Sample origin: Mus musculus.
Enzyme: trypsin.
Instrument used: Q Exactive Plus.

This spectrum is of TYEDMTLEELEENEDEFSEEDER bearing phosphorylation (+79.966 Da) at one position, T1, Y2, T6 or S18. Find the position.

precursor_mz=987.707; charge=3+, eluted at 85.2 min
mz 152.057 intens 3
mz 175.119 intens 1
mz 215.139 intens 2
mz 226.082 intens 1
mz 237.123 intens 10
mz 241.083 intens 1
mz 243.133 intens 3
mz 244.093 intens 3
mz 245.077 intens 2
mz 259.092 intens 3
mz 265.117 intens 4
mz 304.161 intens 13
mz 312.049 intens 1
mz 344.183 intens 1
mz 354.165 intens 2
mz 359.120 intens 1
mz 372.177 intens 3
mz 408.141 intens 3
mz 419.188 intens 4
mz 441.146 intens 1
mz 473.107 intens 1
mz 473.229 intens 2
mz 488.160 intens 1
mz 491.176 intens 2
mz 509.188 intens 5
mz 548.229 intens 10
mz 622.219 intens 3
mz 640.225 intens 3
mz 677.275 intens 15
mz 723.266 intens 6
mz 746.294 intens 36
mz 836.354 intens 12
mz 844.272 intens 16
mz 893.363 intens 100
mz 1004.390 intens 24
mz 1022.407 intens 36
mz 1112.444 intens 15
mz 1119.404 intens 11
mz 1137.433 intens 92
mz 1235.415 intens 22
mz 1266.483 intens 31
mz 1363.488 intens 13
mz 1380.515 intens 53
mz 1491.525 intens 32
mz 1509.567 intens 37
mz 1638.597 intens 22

Result: site S18, TYEDMTLEELEENEDEFS[Phospho]EEDER. The signal assigned to y6 at 844.272 and y9 at 1235.415 is compatible with S18 and not with T6. S18 accounts for b4 at 509.188, y6 at 844.272 and y9 at 1235.415, which Y2 cannot do. With the modification on S18 there is a fit to b4 at 509.188, y6 at 844.272 and y9 at 1235.415; with it on T1 there is not.

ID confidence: 0.99
Matched peaks: 893.363 -> y7-H3PO4; 1137.433 -> y9-H3PO4; 1380.515 -> y11-H3PO4; 1509.567 -> y12-H3PO4; 1022.407 -> y8-H3PO4; 746.294 -> y6-H3PO4; 1266.483 -> y10-H3PO4; 1235.415 -> y9; 1638.597 -> y13-H3PO4; 844.272 -> y6; 677.275 -> y5; 1112.444 -> b9; 304.161 -> y2; 836.354 -> b7-H2O; 548.229 -> y4; 237.123 -> a2; 723.266 -> b6-H2O; 509.188 -> b4; 419.188 -> y3; 265.117 -> b2; 243.133 -> LE internal; 244.093 -> EN internal; 372.177 -> LEE internal; 640.225 -> b5; 622.219 -> b5-H2O; 259.092 -> EE internal; 408.141 -> YED internal; 245.077 -> ED internal; 215.139 -> TL internal; 491.176 -> b4-H2O; 354.165 -> LEE-H2O internal; 226.082 -> EN-H2O internal; 175.119 -> y1; 241.083 -> EE-H2O internal; 344.183 -> TLE internal; 488.160 -> ENED internal; 359.120 -> NED internal